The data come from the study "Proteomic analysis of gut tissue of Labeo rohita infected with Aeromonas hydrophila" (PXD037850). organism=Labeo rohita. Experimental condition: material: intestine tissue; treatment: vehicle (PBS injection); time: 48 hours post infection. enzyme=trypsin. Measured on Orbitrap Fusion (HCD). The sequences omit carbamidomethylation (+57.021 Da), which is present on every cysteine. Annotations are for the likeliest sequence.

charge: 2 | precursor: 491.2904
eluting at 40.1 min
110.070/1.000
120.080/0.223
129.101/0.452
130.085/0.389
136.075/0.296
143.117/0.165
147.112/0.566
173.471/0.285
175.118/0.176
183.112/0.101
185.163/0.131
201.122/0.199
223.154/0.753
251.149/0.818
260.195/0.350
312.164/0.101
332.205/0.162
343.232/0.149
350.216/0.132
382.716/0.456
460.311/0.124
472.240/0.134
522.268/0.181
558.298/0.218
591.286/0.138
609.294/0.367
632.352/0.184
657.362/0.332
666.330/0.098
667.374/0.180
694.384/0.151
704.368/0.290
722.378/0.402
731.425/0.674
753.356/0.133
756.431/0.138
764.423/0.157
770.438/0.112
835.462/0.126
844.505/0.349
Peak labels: {"y1 +K": 147.112, "y2 +I": 260.195, "y4 +SL": 460.311, "y6 +GD": 632.352, "y7 +V": 731.425, "y8 +L": 844.505, "b2 +HL": 251.149, "b3 +V": 350.216, "b5 +GD": 522.268, "b6 +S": 609.294, "b7 +L": 722.378, "b8 +I": 835.462, "y1-H2O": 129.101, "y1-NH3": 130.085, "b3-H2O": 332.205, "b6-H2O": 591.286, "b7-H2O": 704.368, "a2": 223.154, "a7": 694.384, "int. SL-H2O": 183.112, "int. SL": 201.122, "H immonium": 110.070}
Assignment: HLVGDSLIK
Estimated probability: 99%
Mass error: +0.8 ppm | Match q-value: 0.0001 | Residues whose order the peaks leave open: G4-D5